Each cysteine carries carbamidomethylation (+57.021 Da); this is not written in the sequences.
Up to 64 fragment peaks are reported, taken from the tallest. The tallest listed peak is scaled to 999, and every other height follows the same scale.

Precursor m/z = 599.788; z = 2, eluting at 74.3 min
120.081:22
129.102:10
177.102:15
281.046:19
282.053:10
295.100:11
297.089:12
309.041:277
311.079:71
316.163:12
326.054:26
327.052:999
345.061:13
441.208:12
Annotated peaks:
immonium F 120.081
y1-H2O 129.102
a2 177.102
y7 2+ 441.208
Rank 1: GFLNQFTEDK (60%)

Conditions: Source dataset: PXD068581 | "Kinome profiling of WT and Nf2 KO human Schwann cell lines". This one is from Homo sapiens. Conditions of this sample: strain: hTERT ipn02.3 2lambda Schwann cell line; material: cultured Schwann cells; genotype: NF2 knockout; clone: NF2 knockout clone 3; medium: DMEM with 10% fetal bovine serum; extract: multiplexed kinase inhibitor bead (MIB) enrichment. For digestion, trypsin was used. Recorded with HCD fragmentation (instrument: Q Exactive HF).